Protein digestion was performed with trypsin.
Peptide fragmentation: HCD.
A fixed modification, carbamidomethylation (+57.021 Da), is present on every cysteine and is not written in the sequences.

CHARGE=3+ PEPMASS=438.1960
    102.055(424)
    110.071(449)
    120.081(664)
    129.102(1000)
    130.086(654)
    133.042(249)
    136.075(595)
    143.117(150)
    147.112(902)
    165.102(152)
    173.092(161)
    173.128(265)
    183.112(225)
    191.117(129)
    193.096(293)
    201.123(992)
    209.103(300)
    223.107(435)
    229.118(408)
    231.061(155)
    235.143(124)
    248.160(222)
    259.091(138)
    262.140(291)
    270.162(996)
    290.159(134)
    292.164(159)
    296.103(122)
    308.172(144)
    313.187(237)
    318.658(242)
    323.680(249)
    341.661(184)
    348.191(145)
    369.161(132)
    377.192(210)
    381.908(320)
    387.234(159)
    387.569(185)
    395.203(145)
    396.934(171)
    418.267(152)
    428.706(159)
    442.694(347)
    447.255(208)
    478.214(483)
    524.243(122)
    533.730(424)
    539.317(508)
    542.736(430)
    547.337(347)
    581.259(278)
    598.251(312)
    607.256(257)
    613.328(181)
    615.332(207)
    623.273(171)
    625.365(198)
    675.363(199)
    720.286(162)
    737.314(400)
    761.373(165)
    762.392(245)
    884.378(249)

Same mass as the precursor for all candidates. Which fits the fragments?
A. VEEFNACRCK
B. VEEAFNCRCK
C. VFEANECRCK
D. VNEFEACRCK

Option B.

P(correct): 99%
Fragment matches: y1-H2O at 129.102; a2 at 201.123; y1 at 147.112; imm. F at 120.081; y1-NH3 at 130.086; y7 2+ at 478.214; y8 2+ at 542.736; imm. E at 102.055; y8-H2O 2+ at 533.730; b2 at 229.118; y5 at 737.314; y6 2+ at 442.694; y9-H2O 2+ at 598.251; y9 2+ at 607.256; y6 at 884.378; imm. C(cam) at 133.042; y4 at 623.273; y5-NH3 at 720.286; y5 2+ at 369.161